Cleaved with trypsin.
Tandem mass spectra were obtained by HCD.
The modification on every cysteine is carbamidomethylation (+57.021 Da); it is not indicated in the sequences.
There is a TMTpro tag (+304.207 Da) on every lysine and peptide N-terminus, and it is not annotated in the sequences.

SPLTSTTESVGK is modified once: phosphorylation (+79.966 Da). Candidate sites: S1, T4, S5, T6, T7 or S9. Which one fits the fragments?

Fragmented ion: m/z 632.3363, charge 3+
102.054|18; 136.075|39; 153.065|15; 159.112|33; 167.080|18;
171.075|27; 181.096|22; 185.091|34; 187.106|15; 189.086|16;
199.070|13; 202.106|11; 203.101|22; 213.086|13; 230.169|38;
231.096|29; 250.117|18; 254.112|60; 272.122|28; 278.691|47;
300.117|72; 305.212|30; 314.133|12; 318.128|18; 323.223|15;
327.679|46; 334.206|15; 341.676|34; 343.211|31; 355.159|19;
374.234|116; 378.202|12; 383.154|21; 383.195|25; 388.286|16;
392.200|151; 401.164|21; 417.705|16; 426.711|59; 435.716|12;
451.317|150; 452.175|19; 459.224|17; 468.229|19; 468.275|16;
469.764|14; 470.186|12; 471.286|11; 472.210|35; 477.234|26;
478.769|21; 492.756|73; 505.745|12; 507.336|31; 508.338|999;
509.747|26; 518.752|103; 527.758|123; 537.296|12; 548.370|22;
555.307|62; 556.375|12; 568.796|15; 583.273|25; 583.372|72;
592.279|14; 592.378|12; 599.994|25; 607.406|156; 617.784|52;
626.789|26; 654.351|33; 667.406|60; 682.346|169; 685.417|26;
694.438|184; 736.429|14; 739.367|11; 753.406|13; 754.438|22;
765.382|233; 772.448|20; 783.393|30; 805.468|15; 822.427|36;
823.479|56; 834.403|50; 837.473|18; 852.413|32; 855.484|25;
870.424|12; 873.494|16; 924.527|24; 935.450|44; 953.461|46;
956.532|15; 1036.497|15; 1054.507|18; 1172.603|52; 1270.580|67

The modification sits at S1, so the peptide is S[Phospho]PLTSTTESVGK. Placement on S1 fits b1+ at 472.210 and b3+ at 682.346; placement on T4 does not. Localization to S1 is in line with b1+ at 472.210, b3+ at 682.346 and b4+ at 783.393; localization to S5 is not. A modification at S1 accounts for b1+ at 472.210, b3+ at 682.346 and b4+ at 783.393, whereas one at T6 does not.

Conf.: very high, 99%
Assignments: 102.05 -> E immonium | 159.11 -> SV-CO internal | 171.08 -> TS-H2O internal | 185.09 -> TT-H2O internal | 187.11 -> SV internal | 189.09 -> TS internal | 203.10 -> TT internal | 213.09 -> TE-H2O internal | 231.10 -> TE internal | 300.12 -> TES-H2O internal | 305.21 -> whole tag | 318.13 -> TES internal | 451.32 -> y1+ | 471.29 -> b2-H3PO4+ | 472.21 -> b1+ | 508.34 -> y2+ | 607.41 -> y3+ | 654.35 -> a3+ | 682.35 -> b3+ | 685.42 -> b4-H3PO4+ | 694.44 -> y4+ | 765.38 -> b4-H2O+ | 772.45 -> b5-H3PO4+ | 783.39 -> b4+ | 805.47 -> y5-H2O+ | 823.48 -> y5+ | 852.41 -> b5-H2O+ | 870.42 -> b5+ | 873.49 -> b6-H3PO4+ | 924.53 -> y6+ | 953.46 -> b6-H2O+ | 1054.51 -> b7-H2O+ | 1270.58 -> b9-H2O+